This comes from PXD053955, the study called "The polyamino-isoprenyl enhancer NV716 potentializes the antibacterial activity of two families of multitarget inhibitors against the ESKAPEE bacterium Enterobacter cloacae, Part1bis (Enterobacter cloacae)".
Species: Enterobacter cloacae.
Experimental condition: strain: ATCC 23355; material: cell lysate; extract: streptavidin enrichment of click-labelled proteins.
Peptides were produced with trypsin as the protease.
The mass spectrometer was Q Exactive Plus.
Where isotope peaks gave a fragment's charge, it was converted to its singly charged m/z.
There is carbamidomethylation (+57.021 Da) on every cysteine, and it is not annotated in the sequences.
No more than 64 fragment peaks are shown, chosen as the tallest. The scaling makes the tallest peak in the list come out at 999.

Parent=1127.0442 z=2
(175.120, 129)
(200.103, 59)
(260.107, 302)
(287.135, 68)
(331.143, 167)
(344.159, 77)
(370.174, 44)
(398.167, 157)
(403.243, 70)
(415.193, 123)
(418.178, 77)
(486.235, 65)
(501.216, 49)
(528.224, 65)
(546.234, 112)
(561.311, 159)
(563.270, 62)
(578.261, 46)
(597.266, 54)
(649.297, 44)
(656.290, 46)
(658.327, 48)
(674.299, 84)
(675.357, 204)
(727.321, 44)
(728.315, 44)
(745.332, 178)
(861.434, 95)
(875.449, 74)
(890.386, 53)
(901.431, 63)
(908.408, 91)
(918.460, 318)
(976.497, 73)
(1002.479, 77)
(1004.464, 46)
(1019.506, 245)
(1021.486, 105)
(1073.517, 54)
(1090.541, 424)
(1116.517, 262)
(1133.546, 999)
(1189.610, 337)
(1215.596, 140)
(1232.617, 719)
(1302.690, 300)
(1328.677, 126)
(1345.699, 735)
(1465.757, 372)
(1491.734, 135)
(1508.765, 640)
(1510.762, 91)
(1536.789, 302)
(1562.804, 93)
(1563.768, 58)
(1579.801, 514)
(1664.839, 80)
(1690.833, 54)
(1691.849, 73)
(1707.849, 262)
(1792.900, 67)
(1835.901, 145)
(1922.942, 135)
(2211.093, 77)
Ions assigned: 175.120: y1 | 403.243: y3 | 561.311: y5 | 675.357: y6 | 861.434: y7 | 918.460: y8 | 1019.506: y9 | 1133.546: y10 | 1232.617: y11 | 1345.699: y12 | 1508.765: y13 | 1579.801: y14 | 1707.849: y15 | 1835.901: y17 | 1922.942: y18 | 260.107: b2 | 331.143: b3 | 418.178: b4 | 546.234: b6 | 674.299: b7 | 745.332: b8 | 908.408: b9 | 1021.486: b10 | 658.327: y6-17 | 901.431: y8-17 | 1002.479: y9-17 | 1116.517: y10-17 | 1215.596: y11-17 | 1328.677: y12-17 | 1491.734: y13-17 | 1690.833: y15-17 | 528.224: b6-18 | 656.290: b7-18 | 727.321: b8-18 | 728.315: b8-17 | 890.386: b9-18 | 1004.464: b10-17 | 200.103: int. QA | 287.135: int. QAS | 344.159: int. QASG | 1691.849: y15-17 isotope
Match: MQASGAQAYLVNTGWNGTGK[Carbamyl]R (confidence 90%)
PTMs: carbamylation on K20
Elemental formula: C95H149N31O31S
Calculated monoisotopic mass: 2252.0756 Da
Mass error: -0.8 ppm
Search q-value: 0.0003
Observed mass: 2252.074 Da